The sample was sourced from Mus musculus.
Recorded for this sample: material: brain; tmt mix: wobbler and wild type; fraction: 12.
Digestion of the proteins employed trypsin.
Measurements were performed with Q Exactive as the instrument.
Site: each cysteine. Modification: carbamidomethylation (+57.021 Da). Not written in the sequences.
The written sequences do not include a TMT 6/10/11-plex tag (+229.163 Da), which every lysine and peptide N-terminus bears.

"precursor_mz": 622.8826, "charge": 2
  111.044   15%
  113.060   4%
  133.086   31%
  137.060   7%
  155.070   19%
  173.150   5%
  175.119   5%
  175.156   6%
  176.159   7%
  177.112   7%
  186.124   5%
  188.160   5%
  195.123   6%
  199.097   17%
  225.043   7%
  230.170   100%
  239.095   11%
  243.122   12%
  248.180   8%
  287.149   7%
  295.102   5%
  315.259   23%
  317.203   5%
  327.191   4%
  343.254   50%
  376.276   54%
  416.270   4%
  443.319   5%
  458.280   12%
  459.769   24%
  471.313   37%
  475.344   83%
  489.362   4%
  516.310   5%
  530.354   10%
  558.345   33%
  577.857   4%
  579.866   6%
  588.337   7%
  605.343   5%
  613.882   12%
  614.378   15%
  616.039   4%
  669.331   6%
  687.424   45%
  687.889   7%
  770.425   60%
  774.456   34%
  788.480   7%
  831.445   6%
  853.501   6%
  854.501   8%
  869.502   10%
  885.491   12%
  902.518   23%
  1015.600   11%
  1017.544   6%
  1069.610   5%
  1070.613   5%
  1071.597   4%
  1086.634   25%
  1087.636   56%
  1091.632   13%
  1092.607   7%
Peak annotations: 376.276 [y1+ +K]; 475.344 [y2+ +V]; 687.424 [y4+ +PD]; 774.456 [y5+ +S]; 902.518 [y6+ +Q]; 343.254 [b1+ +L]; 471.313 [b2+ +Q]; 558.345 [b3+ +S]; 770.425 [b5+ +PD]; 869.502 [b6+ +V]; 885.491 [y6-NH3+]; 315.259 [a1+]; 443.319 [a2+]; 530.354 [a3+]; 613.882 [prec-H2O++]; 230.170 [cleaved tag]; 614.378 [prec-H2O++ 13C]
Peptide call: LQSPDVK, 0.98
Chemical formula: C50[13C]8H99N11[15N]2O16
Calculated mass: 1243.7542 Da
Precursor error: -2.8 ppm
Backbone bonds with an ion: 5 of 6
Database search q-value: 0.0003
Organism: Mus musculus
Observed mass: 1243.751 Da
Order not fixed by the main ion series: P4-D5